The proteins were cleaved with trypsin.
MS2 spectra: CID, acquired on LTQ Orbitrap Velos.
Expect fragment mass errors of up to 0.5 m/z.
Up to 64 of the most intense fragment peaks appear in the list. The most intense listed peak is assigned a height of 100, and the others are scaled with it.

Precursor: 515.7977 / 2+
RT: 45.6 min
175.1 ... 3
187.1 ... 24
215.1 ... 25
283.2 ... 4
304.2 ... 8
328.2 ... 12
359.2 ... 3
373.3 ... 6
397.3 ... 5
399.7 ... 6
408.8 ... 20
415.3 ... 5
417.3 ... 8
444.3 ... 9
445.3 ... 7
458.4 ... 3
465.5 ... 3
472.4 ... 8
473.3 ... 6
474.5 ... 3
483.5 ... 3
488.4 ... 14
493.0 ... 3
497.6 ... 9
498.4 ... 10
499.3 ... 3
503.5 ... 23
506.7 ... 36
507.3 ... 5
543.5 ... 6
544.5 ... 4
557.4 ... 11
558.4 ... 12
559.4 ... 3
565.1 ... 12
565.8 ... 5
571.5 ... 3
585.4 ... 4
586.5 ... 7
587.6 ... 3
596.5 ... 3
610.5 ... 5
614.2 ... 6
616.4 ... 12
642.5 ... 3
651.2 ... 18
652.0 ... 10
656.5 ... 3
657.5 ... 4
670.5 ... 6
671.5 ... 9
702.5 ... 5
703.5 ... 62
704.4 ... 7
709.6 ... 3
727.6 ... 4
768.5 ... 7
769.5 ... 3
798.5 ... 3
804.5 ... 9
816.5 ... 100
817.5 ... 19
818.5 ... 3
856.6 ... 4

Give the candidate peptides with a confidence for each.
TLLSQALER 99%

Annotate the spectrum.
816.5 [y7]; 703.5 [y6]; 506.7 [prec-H2O++]; 215.1 [b2]; 187.1 [a2]; 408.8 [y7++]; 817.5 [y7 13C]; 488.4 [y4]; 328.2 [b3]; 616.4 [y5]; 417.3 [y3]; 304.2 [y2]; 704.4 [y6 13C]; 543.5 [b5]; 397.3 [b4-H2O]; 415.3 [b4]; 727.6 [b7]; 856.6 [b8]; 798.5 [y7-H2O]; 175.1 [y1]

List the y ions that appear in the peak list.
y1, y2, y3, y4, y5, y6 and y7.

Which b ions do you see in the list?
b2, b3, b4, b5, b7 and b8.

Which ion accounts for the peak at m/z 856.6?
m/z 856.6 is b8: the first 8 residues (TLLSQALE), charge 1+.